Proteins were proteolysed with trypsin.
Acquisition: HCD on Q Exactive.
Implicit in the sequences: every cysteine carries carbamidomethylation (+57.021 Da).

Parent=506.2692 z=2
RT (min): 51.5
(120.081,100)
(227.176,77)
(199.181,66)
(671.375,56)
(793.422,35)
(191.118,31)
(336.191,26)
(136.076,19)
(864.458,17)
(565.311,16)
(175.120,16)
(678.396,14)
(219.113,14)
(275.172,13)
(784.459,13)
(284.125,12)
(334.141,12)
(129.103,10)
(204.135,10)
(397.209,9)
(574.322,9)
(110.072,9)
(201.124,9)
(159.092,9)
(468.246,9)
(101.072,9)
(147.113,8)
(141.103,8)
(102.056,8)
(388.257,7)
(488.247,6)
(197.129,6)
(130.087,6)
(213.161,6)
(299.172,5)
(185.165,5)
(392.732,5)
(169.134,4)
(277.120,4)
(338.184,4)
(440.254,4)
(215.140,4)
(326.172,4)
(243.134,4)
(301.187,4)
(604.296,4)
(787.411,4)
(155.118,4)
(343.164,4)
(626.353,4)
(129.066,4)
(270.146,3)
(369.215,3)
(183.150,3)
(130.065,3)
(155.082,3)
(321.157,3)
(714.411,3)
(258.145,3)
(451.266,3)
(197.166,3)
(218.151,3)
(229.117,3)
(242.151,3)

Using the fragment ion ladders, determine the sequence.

Taking the precursor at m/z 506.2692 with its charge of 2+, we get a neutral mass of 1010.524 Da.

Series: y; read from: C-terminus; start: water plus a proton (19.018):
y1 175.120: +156.102 = R
y2 338.184: +163.064 = Y
y3 451.266: +113.082 = L/I
y4 565.311: +114.045 = N
y5 678.396: +113.085 = L/I
y6 793.422: +115.026 = D
y7 864.458: +71.036 = A
From the last y ion to the whole peptide (MH+): 147.07 = F

b fragments, read from the N-terminus, starting with one proton (1.007):
b2 219.113: +218.106 = maybe A + F; order not shown
b3 334.141: +115.028 = D

Result: FADINLYR, 1010.519 Da (calculated). The ladders do not distinguish L from I.

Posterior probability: 99%
Assigned peaks: 120.081: Imm-F; 136.076: Imm-Y; 175.120: y1; 191.118: a2; 219.113: b2; 321.157: y2-NH3; 334.141: b3; 338.184: y2; 343.164: DIN internal; 451.266: y3; 565.311: y4; 678.396: y5; 793.422: y6; 864.458: y7